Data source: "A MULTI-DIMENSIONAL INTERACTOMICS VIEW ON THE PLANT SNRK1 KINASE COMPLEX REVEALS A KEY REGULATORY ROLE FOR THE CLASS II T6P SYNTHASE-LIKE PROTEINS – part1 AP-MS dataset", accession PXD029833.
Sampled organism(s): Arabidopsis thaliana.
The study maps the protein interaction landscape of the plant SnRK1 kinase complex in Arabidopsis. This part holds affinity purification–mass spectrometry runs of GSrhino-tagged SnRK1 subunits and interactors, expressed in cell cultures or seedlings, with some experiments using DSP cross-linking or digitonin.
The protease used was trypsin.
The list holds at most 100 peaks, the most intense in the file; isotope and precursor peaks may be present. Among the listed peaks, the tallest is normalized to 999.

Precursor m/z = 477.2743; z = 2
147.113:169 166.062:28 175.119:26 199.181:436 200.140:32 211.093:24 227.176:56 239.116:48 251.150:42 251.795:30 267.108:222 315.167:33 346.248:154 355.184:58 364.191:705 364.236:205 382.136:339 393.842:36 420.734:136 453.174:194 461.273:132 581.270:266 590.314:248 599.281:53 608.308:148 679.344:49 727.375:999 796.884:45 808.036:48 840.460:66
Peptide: IIHEDAKK
Est. probability: 0.99
Runners-up: none found
Monoisotopic mass: 952.5342 Da; Share of listed intensity explained: 89%; Backbone bonds with an ion: 7 of 7; Observed mass: 952.534 Da; Termini: one end was not made by the enzyme; Order not fixed by the main ion series: none
Explained peaks: 147.113 y1, 199.181 a2, 200.140 internal AK, 227.176 b2, 239.116 internal HE-CO, 251.150 internal IH, 267.108 internal HE, 315.167 internal DAK, 346.248 y3, 355.184 y6-H2O(2+), 364.191 y6(2+), 364.236 b3, 382.136 internal HED, 420.734 y7(2+), 453.174 internal HEDA, 461.273 y4, 590.314 y5, 608.308 b5, 679.344 b6, 727.375 y6, 840.460 y7